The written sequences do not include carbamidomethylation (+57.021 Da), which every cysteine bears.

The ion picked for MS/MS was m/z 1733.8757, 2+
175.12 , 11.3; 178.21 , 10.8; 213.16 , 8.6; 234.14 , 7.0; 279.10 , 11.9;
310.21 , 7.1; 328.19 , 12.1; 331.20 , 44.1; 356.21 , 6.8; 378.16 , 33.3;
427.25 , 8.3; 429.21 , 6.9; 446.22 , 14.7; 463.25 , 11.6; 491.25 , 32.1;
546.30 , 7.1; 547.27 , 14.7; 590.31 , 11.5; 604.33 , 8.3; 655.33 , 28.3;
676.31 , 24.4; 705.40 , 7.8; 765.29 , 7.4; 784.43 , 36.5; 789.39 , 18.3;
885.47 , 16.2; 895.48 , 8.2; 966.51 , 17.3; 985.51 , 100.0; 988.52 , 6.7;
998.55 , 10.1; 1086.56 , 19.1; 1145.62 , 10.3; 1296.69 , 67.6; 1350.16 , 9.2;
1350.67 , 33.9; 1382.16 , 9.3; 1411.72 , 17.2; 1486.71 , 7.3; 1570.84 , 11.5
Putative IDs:
#1 TIGIGNTNDEFGGPLASAINLDPLTPVIETDPSK 0.90
Error: -4.2 ppm
Share of listed intensity explained: 52%
Protein match: SusC-like TonB-dependent receptor (Fjoh_1560, A5FJN2)
Protein positions: 372-405
Order not fixed by the main ion series: T1-L15, A16-L21, P23-L24, P26-V27, S33-K34
Peak assignments: internal VI (213.16), y2 (234.14), internal PVI (310.21), y3 (331.20), y4 (446.22), y5 (547.27), internal PVIETD (655.33), y6 (676.31), y7 (789.39), y9 (985.51), y10 (1086.56), y12 (1296.69), y13 (1411.72), b15 (1486.71)
Another precursor seems to contribute: YDVLVLPPSFPYGGM[Oxidation]ENPNLTFLTPGVIAGDR (2+, m/z 1733.37): y1 (175.12), b2 (279.10), b3 (378.16), b4 (491.25), b5 (590.31), y8 (784.43), y9 (885.47), y10 (998.55), y11 (1145.62), y15 (1570.84)

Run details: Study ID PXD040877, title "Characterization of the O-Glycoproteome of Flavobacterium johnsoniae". In terms of species, the sample is from Flavobacterium johnsoniae UW101. Experimental condition: strain: UW101; material: soluble fraction; extract: SDS-PAGE gel bands, trypsin digest. Digestion was done with trypsin. MS used: Orbitrap Fusion Lumos.